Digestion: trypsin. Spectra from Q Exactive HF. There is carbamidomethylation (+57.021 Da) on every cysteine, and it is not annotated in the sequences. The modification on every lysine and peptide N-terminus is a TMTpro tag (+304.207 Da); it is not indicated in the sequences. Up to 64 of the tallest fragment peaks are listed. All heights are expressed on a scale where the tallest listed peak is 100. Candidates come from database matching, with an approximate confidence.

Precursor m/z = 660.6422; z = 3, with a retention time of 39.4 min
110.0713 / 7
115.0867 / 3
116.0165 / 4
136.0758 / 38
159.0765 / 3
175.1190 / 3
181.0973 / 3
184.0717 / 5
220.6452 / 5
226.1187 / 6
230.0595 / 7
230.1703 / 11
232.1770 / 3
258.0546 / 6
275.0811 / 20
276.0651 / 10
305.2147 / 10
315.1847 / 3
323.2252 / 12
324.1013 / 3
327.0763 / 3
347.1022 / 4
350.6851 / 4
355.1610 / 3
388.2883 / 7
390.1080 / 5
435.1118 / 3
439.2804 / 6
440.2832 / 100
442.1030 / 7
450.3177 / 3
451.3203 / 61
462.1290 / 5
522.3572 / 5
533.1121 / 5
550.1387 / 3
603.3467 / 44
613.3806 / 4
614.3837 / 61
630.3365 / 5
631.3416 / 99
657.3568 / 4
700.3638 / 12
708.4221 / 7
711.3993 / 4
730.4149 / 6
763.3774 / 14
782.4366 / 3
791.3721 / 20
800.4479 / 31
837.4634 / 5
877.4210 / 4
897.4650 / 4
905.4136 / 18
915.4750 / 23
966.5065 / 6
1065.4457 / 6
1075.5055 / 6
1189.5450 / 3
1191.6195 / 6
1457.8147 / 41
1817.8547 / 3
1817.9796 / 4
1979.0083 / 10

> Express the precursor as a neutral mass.
Subtract 1.00728 from the m/z and multiply the result by 3: 1978.905 Da.

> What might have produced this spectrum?
YYCNCDADYK [99%]

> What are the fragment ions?
136.0758 immonium Y
275.0811 int. CN
276.0651 int. CD
305.2147 tag ion
324.1013 int. YC
347.1022 int. CDA
390.1080 int. NCD
435.1118 int. CNC
440.2832 a1
451.3203 y1
462.1290 int. CDAD
550.1387 int. CNCD
603.3467 a2
614.3837 y2
631.3416 b2
711.3993 y3-18
763.3774 a3
782.4366 y4-18
791.3721 b3
800.4479 y4
877.4210 a4
897.4650 y5-18
905.4136 b4
915.4750 y5
1065.4457 b5
1075.5055 y6
1189.5450 y7

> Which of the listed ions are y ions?
y1, y2, y4, y5, y6 and y7.

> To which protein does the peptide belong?
Contactin associated protein 2 (Cntnap2, A0A8I6GH02), residues 741 to 750.